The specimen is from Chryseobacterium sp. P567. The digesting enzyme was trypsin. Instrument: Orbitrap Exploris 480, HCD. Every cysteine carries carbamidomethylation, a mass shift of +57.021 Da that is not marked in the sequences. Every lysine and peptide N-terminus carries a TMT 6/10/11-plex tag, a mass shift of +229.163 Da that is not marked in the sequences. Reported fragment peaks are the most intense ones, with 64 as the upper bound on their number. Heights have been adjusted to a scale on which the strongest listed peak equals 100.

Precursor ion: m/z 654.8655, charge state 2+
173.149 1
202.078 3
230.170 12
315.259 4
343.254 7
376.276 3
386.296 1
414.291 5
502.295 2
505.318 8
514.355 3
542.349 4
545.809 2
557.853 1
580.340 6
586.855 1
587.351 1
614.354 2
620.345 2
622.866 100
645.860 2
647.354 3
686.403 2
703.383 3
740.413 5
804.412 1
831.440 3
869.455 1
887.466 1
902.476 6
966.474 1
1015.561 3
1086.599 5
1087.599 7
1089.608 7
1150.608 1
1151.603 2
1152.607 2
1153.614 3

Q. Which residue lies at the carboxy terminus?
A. The residue is lysine (K).

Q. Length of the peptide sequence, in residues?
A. It has 7 residues.

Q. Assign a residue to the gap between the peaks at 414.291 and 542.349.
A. Measured gap 128.058 versus residue mass 128.059: a match to glutamine (Q).

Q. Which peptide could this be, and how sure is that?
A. LAQM(ox)DEK
Estimated confidence: 99%

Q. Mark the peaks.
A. {"230.170": "whole tag", "315.259": "a1", "343.254": "b1", "376.276": "y1", "386.296": "a2", "414.291": "b2", "505.318": "y2", "514.355": "a3", "542.349": "b3", "620.345": "y3", "622.866": "parent-CH4SO 2+", "645.860": "parent-H2O 2+", "703.383": "y4-CH4SO", "740.413": "b5-CH4SO", "804.412": "b5", "831.440": "y5-CH4SO", "869.455": "b6-CH4SO", "902.476": "y6-CH4SO", "966.474": "y6"}

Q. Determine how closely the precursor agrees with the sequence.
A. theoretical_mz=654.8653; error=+0.3 ppm.